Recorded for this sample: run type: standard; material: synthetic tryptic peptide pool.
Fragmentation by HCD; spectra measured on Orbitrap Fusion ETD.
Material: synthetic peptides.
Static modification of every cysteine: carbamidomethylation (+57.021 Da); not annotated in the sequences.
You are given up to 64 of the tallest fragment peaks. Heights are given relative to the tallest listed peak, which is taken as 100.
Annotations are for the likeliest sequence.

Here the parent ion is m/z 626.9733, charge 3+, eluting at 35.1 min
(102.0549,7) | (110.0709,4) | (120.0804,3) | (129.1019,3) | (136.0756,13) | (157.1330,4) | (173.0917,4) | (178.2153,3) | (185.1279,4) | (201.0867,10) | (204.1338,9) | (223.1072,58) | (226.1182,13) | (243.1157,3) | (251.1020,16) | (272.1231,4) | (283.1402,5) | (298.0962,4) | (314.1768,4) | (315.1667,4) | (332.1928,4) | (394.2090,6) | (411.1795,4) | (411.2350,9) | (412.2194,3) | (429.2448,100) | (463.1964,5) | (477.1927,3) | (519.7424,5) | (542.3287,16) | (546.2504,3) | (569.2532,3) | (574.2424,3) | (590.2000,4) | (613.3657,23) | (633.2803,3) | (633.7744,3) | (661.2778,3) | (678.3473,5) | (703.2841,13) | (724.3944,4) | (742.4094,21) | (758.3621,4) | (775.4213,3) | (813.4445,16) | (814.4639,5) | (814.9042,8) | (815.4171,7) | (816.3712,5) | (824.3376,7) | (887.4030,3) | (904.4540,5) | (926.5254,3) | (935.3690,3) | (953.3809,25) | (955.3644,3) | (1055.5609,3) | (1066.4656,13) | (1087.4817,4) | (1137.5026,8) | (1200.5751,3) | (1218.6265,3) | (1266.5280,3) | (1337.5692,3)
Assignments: 102.0549: imm E, 110.0709: imm H, 129.1019: y1-H2O+, 136.0756: imm Y, 157.1330: internal LA-CO, 173.0917: internal AE-CO, 185.1279: internal LA, 201.0867: internal AE, 204.1338: y2+, 223.1072: a2+, 226.1182: internal PQ, 251.1020: b2+, 272.1231: internal AEA, 283.1402: internal PQG, 298.0962: internal CH, 314.1768: y3-H2O+, 315.1667: y3-NH3+, 332.1928: y3+, 411.1795: internal LCH, 411.2350: y4-H2O+, 412.2194: y4-NH3+, 429.2448: y4+, 477.1927: b7++, 542.3287: y5+, 569.2532: b9++, 574.2424: internal YLCH, 590.2000: internal CHYE, 613.3657: y6+, 633.2803: a5+, 633.7744: b10++, 661.2778: b5+, 678.3473: y12++, 724.3944: y7-H2O+, 742.4094: y7+, 758.3621: y13++, 813.4445: y8+, 814.9042: y14++, 815.4171: y14++ 13C, 824.3376: b6+, 926.5254: y9+, 935.3690: b7-H2O+, 953.3809: b7+, 1055.5609: y10+, 1066.4656: b8+, 1137.5026: b9+, 1218.6265: y11+, 1266.5280: b10+, 1337.5692: b11+
Candidate: SYLCHYELAEALPQGK (99%)
Mods: only the fixed ones
Calculated monoisotopic mass: 1877.8982 Da
Error: -0.1 ppm
Matched intensity: 87%
Cleavages seen: 13 of 15
Order not shown by the fragments: S1-Y2, G15-K16